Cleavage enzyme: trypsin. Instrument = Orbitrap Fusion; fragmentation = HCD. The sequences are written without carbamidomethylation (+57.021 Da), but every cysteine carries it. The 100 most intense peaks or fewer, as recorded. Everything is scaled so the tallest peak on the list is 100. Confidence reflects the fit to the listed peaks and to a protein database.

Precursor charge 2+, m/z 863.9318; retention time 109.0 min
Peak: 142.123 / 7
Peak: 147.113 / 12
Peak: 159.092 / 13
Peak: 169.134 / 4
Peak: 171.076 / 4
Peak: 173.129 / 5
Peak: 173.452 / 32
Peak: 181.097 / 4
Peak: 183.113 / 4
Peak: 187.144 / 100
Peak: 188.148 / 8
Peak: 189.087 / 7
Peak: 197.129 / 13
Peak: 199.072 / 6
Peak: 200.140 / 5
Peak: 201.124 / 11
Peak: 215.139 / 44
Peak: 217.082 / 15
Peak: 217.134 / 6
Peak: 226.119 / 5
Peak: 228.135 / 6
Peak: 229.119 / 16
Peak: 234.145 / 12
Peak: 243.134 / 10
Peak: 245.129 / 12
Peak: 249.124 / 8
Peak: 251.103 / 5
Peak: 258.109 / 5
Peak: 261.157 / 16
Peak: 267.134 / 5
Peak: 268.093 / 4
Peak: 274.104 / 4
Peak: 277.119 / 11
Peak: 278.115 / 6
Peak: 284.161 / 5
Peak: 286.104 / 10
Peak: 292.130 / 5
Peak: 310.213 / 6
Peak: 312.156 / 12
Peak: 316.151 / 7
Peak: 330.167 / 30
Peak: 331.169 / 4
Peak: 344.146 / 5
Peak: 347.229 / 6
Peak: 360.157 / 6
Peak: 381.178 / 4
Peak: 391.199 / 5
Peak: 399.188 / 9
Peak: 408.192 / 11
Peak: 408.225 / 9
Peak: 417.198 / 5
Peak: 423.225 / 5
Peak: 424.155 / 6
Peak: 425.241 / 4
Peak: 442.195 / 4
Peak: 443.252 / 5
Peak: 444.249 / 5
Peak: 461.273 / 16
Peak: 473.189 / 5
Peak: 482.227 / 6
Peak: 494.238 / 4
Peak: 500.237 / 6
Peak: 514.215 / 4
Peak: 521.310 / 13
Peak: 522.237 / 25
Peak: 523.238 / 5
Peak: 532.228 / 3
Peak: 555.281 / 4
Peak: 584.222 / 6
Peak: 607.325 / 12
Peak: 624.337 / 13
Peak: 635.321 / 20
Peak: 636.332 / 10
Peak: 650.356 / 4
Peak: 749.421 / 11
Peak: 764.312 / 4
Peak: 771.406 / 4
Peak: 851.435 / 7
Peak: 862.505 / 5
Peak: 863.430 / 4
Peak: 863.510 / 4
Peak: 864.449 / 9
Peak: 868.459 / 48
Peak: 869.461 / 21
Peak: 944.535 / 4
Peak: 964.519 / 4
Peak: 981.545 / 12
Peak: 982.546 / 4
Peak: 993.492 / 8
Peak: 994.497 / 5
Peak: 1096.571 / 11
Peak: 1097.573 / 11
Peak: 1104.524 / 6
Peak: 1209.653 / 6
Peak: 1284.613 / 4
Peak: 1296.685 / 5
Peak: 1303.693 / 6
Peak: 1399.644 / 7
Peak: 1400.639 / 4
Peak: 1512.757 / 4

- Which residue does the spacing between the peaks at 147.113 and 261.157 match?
  The separation is 114.044, consistent with asparagine (N) at residue mass 114.043.

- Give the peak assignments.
  187.14 = a2, 215.14 = b2, 330.17 = internal TLD, 261.16 = y2, 197.13 = b2-H2O, 521.31 = y4, 147.11 = y1, 312.16 = internal TLD-H2O, 749.42 = y6, 408.23 = y3, 993.49 = y8, 188.15 = a2 isotope, 1399.64 = y11, 1104.52 = y9-NH3, 310.21 = b3-H2O, 344.15 = internal DLD, 443.25 = b4, 473.19 = internal EDLD, 994.50 = y8 isotope, 391.20 = y3-NH3, 1284.61 = y10, 1400.64 = y11 isotope, 331.17 = internal TLD isotope, 425.24 = b4-H2O

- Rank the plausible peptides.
  #1 LTLDYQEDLDLFNK: 0.99